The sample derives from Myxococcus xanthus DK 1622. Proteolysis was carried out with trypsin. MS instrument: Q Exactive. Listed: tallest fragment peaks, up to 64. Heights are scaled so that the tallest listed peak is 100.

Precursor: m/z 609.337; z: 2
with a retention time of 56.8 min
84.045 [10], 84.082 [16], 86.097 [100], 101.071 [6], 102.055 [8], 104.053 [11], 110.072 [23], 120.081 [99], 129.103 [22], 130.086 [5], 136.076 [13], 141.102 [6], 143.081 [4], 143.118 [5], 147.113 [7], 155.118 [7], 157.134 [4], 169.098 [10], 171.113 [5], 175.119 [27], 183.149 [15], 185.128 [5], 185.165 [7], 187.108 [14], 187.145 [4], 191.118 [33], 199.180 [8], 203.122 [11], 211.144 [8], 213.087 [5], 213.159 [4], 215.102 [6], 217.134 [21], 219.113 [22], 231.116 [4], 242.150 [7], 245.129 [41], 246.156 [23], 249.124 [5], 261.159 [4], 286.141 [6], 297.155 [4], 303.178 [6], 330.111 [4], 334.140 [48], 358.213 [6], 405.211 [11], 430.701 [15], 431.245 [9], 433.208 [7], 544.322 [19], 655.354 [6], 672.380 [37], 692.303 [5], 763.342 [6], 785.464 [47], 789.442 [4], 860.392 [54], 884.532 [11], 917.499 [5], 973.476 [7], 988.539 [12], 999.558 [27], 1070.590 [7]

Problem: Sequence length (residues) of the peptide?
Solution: 10 residues.

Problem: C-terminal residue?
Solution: That is arginine (R).

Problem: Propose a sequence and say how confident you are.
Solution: FADVLQLQQR
Confidence: 99%

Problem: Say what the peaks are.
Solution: 84.045 -> imm(Q-NH3); 86.097 -> imm(L/I); 101.071 -> imm(Q); 120.081 -> imm(F); 175.119 -> y1; 185.165 -> internal VL-CO; 187.108 -> internal DV-CO; 191.118 -> a2; 213.159 -> internal VL; 215.102 -> internal DV; 219.113 -> b2; 242.150 -> internal LQ; 286.141 -> internal ADV; 303.178 -> y2; 334.140 -> b3; 405.211 -> a4; 433.208 -> b4; 544.322 -> y4; 655.354 -> y5-NH3; 672.380 -> y5; 785.464 -> y6; 884.532 -> y7; 999.558 -> y8; 1070.590 -> y9

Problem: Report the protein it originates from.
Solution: Uncharacterized protein (MXAN_2440, Q1D9L3), residues 156 to 165.

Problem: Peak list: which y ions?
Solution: y1, y2, y4, y5, y6, y7, y8 and y9.

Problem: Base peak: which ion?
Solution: Peak m/z 86.097 -> imm(L/I): the immonium ion of leucine or isoleucine.